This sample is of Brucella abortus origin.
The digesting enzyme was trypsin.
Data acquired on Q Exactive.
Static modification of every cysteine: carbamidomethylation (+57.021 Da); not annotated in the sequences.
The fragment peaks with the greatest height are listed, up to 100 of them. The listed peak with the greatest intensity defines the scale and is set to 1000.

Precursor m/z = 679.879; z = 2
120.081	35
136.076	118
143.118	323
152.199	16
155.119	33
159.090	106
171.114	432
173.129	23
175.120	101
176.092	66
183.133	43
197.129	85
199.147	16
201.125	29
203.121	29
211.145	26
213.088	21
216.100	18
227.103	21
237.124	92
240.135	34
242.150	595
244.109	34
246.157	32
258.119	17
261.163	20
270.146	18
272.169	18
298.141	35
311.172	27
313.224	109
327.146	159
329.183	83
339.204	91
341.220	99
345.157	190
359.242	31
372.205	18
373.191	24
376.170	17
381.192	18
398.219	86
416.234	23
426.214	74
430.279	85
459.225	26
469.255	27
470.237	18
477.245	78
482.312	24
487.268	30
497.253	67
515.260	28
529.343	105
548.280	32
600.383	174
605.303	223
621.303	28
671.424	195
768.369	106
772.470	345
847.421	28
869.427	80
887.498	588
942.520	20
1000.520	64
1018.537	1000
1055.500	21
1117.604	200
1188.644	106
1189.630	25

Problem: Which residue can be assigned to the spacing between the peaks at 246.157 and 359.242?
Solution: The residue mass of leucine or isoleucine (L/I) is 113.084, which matches the gap of 113.085.

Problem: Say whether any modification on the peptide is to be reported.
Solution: No, none to report.

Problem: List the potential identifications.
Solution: GLAVMDTAAVALAR - 99%

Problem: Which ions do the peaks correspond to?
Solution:
143.118 a2+
171.114 b2+
175.120 y1+
242.150 b3+
246.157 y2+
313.224 a4+
341.220 b4+
359.242 y3+
430.279 y4+
529.343 y5+
600.383 y6+
671.424 y7+
772.470 y8+
887.498 y9+
1000.520 b11+
1018.537 y10+
1117.604 y11+
1188.644 y12+

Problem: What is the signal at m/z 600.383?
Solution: Peak at m/z 600.383, assigned y6+: the last 6 residues (AVALAR), charge 1+.

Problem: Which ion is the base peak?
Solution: m/z 1018.537, ion y10+, the last 10 residues (MDTAAVALAR), charge 1+.